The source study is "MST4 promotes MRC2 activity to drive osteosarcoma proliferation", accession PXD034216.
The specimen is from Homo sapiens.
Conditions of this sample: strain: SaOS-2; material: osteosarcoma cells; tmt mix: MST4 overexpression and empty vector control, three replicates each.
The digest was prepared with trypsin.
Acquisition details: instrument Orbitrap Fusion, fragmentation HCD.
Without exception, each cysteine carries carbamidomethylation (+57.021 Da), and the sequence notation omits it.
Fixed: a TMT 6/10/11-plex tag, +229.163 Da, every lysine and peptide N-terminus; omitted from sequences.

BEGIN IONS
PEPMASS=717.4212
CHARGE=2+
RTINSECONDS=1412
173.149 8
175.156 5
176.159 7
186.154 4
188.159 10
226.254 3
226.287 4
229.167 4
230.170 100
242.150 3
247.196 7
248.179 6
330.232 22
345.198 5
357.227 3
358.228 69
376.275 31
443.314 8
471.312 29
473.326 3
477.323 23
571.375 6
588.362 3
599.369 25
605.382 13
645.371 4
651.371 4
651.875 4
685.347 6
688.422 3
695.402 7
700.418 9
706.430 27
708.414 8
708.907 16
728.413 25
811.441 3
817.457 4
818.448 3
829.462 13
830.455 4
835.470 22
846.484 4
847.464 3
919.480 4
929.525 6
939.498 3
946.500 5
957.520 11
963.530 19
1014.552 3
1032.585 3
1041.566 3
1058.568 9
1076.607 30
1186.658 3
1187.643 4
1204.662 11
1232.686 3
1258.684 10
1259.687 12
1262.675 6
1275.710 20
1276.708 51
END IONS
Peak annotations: cleaved tag (230.17), internal LQ (242.15), a1 (330.23), b1 (358.23), y1 (376.28), a2 (443.31), b2 (471.31), y2 (477.32), a3 (571.38), b3 (599.37), y3 (605.38), y4-H2O (688.42), a4 (700.42), y4 (706.43), precursor-H2O++ (708.41), precursor-NH3++ (708.91), b4 (728.41), b5-H2O (811.44), y5-H2O (817.46), y5-NH3 (818.45), b5 (829.46), y5 (835.47), a6 (929.53), y6-NH3 (946.50), b6 (957.52), y6 (963.53), b7 (1058.57), y7 (1076.61)
Sequence: QLQETQTK, 99%
Monoisotopic mass: 1432.8291 Da
Precursor error: -0.9 ppm
Cleavages seen: 7 of 7
Source protein: Kinesin-like protein KIF15 (KIF15, Q9NS87)
Position in protein: 785-792
Neutral mass: 1432.828 Da
Residues whose order the peaks leave open: none